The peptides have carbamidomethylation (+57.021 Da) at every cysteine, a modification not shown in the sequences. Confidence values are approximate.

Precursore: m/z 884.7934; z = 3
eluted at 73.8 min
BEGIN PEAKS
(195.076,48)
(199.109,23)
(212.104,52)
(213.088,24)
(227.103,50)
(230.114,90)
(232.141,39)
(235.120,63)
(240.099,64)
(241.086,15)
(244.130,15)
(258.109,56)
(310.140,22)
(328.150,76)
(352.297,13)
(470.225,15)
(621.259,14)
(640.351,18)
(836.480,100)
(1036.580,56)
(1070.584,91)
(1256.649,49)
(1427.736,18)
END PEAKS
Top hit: QEPETAALWSLGLGEPHPVSAIHGR
ID confidence: probable
Molecular formula: C118H182N34O36
Mass error: +4.8 ppm
Share of listed intensity explained: 78%
Cleavages seen: 6 of 24
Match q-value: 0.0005
From protein: GTPase Der (der, A0A4Y4BCM1)
Observed mass: 2651.358 Da
Annotation:
199.11,int EP-CO
227.10,int EP
230.11,a2
232.14,y2
235.12,int PH
240.10,b2-H2O
241.09,b2-NH3
244.13,int TAA
258.11,b2
310.14,int PET-H2O
328.15,int PET
470.23,int PETAA
640.35,y6
836.48,y8
1070.58,y10
1256.65,y12

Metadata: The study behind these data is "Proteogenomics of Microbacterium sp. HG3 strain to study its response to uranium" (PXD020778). The sample was prepared from Microbacterium sp. Sample conditions: strain: HG3. Proteolytic enzyme: trypsin. Instrument | Q Exactive HF.